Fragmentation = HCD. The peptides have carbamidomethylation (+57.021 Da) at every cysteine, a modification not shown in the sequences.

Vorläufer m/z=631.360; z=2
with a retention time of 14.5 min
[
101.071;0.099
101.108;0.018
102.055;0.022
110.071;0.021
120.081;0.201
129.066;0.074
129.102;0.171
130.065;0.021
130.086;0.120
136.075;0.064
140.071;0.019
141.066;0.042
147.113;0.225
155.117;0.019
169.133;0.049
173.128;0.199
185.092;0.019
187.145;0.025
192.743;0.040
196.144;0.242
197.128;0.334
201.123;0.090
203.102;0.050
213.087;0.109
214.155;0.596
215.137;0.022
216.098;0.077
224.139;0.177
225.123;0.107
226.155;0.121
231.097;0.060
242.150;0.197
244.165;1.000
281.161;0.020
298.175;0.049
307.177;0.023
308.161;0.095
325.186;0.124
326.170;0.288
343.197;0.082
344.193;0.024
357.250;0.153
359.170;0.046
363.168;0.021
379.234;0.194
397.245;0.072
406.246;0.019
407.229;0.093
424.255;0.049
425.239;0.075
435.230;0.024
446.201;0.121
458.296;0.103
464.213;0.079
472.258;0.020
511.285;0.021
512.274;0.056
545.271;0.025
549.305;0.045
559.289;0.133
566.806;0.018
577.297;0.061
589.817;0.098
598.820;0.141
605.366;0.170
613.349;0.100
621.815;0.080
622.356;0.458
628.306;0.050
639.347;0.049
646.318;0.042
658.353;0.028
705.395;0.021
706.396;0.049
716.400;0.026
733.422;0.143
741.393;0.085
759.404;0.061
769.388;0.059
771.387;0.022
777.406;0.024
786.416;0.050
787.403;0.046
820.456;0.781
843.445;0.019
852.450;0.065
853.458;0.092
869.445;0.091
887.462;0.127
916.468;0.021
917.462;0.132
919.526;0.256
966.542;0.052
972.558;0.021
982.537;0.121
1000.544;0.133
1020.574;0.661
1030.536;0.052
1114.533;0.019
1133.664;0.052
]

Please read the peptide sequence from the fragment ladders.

The neutral mass calculated from the precursor m/z 631.360 and charge 2+ is 1260.705 Da.

y series, read from the C-terminus, beginning at water plus a proton (19.018):
y1 147.113: +128.095 = K
y2 244.165: +97.052 = P
y3 357.250: +113.085 = L/I
y4 458.296: +101.046 = T
y5 605.366: +147.070 = F
y6 733.422: +128.056 = Q
y7 820.456: +87.034 = S
y8 919.526: +99.070 = V
y9 1020.574: +101.048 = T
y10 1133.664: +113.090 = L/I
Interval from the last y ion to the full peptide (MH+): 128.05 = Q

b series, reading in from the N-terminus, initial value a proton (1.007):
b2 242.150: +241.143 = tentatively L/I + Q, order unknown
b3 343.197: +101.047 = T

matched_peptide = QLTVSQFTLPK; calculated_mass = 1260.708 Da. The steps do not tell L from I, so the letters chosen there are not shown by the ladders.

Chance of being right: 0.99
Marked peaks:
ion	m/z
y1	147.113
y2	244.165
y3	357.250
y4	458.296
y5	605.366
y6	733.422
y7	820.456
y8	919.526
y9	1020.574
y10	1133.664
b2	242.150
b3	343.197
y1-H2O	129.102
y1-NH3	130.086
y2-H2O	226.155
y6-NH3	716.400
b2-H2O	224.139
b2-NH3	225.123
b3-H2O	325.186
b3-NH3	326.170
b4-H2O	424.255
b4-NH3	425.239
b5-H2O	511.285
b5-NH3	512.274
b6-H2O	639.347
b7-H2O	786.416
b7-NH3	787.403
b8-H2O	887.462
b9-H2O	1000.544
a1	101.071
a2	214.155
parent-H2O++	622.356
internal TV-CO	173.128
internal LT-CO	187.145
internal LT-H2O	197.128
internal TV	201.123
internal LT	215.137
internal SQ	216.098
internal SQF	363.168
internal SQFT	464.213
imm(K)	101.108
imm(F)	120.081